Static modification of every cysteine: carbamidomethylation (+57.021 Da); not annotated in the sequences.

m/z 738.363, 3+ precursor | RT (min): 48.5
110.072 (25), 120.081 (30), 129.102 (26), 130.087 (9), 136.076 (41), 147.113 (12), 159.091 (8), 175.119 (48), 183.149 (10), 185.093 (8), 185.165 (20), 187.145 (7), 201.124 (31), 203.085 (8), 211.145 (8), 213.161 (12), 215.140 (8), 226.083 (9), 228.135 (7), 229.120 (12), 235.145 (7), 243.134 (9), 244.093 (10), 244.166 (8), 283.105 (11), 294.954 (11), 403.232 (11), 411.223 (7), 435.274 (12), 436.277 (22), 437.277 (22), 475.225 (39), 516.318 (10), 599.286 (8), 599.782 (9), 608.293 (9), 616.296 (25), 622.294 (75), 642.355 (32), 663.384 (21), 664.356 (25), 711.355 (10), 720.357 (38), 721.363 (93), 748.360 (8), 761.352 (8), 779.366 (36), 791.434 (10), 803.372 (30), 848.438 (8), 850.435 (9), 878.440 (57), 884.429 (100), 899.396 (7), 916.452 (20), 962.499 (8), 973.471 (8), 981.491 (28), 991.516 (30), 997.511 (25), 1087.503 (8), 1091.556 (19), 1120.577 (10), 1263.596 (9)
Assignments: 175.12: y(1), 475.23: y(5), 622.29: y(6), 721.36: y(7), 884.43: y(8), 997.51: y(9), 803.37: b(8), 916.45: b(9), 973.47: b(10), 608.29: b(12)^2+, 599.29: b(12)-18^2+, 599.78: b(12)-17^2+, 226.08: int GGE-18, 244.09: int GGE, 110.07: immonium H, 120.08: immonium F, 136.08: immonium Y
Proposed sequence: TFHTSSAAIGNQLYVFGGGER via the M+1 peak
Confidence in the match: fairly confident
Next best: none
PTMs: none; Molecular formula: C98H146N28O31; Matched intensity: 44%; Backbone bonds with an ion: 9 of 20; From protein: Rab9 effector protein with kelch motifs (RABEPK, Q7Z6M1); Protein positions: 140-160; Organism: Homo sapiens; Observed mass: 2212.067 Da (M+1 peak)

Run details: Sample organism: Homo sapiens. Digestion was done with trypsin. Frag. method: HCD.